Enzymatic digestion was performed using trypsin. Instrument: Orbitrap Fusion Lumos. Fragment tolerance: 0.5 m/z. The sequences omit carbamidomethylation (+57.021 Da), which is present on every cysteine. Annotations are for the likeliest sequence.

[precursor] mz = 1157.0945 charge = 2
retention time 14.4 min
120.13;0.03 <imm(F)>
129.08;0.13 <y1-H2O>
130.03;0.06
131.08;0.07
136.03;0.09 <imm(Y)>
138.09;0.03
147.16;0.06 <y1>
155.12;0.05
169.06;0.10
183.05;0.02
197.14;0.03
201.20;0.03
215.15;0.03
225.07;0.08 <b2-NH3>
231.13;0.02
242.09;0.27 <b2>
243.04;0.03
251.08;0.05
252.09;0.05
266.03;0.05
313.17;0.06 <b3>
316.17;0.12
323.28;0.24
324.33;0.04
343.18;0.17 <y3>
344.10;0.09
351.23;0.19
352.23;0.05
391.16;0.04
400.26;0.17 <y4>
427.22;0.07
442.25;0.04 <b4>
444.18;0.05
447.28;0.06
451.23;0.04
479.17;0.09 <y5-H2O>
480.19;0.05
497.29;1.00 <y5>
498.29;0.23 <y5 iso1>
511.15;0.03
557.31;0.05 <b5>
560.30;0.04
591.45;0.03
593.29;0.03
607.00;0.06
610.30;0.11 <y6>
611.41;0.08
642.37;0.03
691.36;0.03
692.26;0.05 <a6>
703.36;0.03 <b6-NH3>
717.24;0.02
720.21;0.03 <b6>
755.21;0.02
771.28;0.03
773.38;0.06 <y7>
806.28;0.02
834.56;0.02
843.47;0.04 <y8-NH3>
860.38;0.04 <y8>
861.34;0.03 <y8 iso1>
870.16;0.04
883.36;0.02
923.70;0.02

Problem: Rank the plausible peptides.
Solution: LQAEDYKFDFPVSYLPGPVK [0.99]

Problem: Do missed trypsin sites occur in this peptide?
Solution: 1 (after K7).

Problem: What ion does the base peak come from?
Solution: Assignment for m/z 497.29: y5, i.e. the last 5 residues (PGPVK), charge 1+.

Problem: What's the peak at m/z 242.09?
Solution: Peak m/z 242.09 -> b2: the first 2 residues (LQ), charge 1+.

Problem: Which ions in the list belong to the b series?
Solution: b2, b3, b4, b5 and b6.